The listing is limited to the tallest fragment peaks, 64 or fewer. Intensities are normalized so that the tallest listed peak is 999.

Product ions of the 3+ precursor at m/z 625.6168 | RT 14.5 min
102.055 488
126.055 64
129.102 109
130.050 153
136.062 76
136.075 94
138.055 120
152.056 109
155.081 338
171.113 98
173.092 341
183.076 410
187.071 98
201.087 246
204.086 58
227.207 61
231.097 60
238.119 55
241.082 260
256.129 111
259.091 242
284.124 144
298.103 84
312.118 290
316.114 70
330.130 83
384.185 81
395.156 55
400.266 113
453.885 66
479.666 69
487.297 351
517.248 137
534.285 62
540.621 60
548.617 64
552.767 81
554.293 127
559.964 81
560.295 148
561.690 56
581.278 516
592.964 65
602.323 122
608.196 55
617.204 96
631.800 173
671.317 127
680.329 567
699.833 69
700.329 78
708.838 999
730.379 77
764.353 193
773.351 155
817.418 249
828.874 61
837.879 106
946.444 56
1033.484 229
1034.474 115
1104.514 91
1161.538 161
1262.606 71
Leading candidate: EAEEGPTGASESQDSPRK [high, 99%]
Mods: none
Molecular formula: C74H119N23O34
Theoretical neutral mass: 1873.8290 Da
Cleavages seen: 14 of 17
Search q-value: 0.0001
Source protein: SH3 and PX domain-containing protein 2A (SH3PXD2A, Q5TCZ1)
Position in protein: 533-550
Protein's organism: Homo sapiens
Precursor neutral mass: 1873.829 Da
Fragment matches: y3 = 400.27, y4 = 487.30, y5 = 602.32, y6 = 730.38, y7 = 817.42, y8 = 946.44, y9 = 1033.48, y9 2+ = 517.25, y10 = 1104.51, y10 2+ = 552.77, y11 = 1161.54, y11 2+ = 581.28, y12 = 1262.61, y12 2+ = 631.80, y13 2+ = 680.33, y14 2+ = 708.84, y15 2+ = 773.35, y16 2+ = 837.88, b2 = 201.09, b3 = 330.13, y1-H2O = 129.10, y13-H2O 2+ = 671.32, y14-H2O 2+ = 699.83, y14-NH3 2+ = 700.33, y15-H2O 2+ = 764.35, y16-H2O 2+ = 828.87, b2-H2O = 183.08, b3-H2O = 312.12, a1 = 102.06, a2 = 173.09, int(GP) = 155.08, int(EG) = 187.07, int(EE-CO) = 231.10, int(GPT-H2O) = 238.12, int(EE-H2O) = 241.08, int(GPT) = 256.13, int(EE) = 259.09, int(EGP) = 284.12, int(EEG-H2O) = 298.10, int(EEG) = 316.11

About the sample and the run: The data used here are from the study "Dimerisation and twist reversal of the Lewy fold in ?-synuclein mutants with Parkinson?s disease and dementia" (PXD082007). Source species: Homo sapiens. Recorded for this sample: material: brain; extract: sarkosyl-insoluble fraction; method: label-free LC-MS/MS, Q Exactive Plus. Digestion: trypsin. The peptide ions were fragmented by HCD.